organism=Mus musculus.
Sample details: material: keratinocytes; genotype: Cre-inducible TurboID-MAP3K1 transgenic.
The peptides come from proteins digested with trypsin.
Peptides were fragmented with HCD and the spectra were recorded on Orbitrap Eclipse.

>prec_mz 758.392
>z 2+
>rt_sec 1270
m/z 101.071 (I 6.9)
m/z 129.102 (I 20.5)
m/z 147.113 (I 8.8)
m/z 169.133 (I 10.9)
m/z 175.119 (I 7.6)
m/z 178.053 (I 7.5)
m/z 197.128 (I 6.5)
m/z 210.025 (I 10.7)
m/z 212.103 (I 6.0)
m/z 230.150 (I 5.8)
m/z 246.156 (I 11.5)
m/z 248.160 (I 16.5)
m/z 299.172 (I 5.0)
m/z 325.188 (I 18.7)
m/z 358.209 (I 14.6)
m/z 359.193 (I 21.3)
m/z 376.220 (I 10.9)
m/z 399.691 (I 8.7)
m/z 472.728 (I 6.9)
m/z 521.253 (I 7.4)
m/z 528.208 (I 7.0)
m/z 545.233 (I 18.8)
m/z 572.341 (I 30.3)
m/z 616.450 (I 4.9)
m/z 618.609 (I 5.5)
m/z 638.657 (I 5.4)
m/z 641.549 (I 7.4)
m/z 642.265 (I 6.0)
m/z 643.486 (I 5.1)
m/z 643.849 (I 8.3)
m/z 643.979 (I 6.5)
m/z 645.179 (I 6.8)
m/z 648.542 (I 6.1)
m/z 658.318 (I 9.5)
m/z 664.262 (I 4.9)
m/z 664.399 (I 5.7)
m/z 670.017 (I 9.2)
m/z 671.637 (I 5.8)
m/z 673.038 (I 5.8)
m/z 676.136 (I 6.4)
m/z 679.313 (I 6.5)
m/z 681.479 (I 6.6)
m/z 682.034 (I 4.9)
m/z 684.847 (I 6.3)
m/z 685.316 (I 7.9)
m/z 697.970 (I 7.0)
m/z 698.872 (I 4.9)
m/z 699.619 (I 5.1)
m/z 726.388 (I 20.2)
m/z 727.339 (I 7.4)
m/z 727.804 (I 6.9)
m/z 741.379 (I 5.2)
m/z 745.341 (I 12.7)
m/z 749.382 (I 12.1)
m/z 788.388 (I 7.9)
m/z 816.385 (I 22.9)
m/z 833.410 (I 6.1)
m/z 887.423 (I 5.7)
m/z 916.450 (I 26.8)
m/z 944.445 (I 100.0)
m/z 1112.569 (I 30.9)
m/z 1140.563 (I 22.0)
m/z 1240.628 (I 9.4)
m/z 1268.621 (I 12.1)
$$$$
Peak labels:
101.071: imm Q
129.102: y1-H2O
147.113: y1
169.133: int(PV-CO)
197.128: int(PV)
230.150: y2-H2O
248.160: y2
325.188: int(QPV)
358.209: y3-H2O
359.193: y3-NH3
376.220: y3
399.691: b7-H2O 2+
472.728: b8 2+
521.253: b9 2+
528.208: b4-NH3
545.233: b4
572.341: y5
658.318: b5
727.339: b6-H2O
745.341: b6
749.382: precursor-H2O 2+
788.388: a7
816.385: b7
916.450: a8
944.445: b8
1112.569: a10
1140.563: b10
1240.628: a11
1268.621: b11
Putative peptide: (+57.02)-SREDLSAQPVQTK
Est. probability: 0.40
Also possible: SRED(+57.02)LSAQPVQTK, probability 0.15; SRE(+57.02)DLSAQPVQTK, probability 0.15
These differ only in where the modification sits.
Precursor neutral mass: 1514.769 Da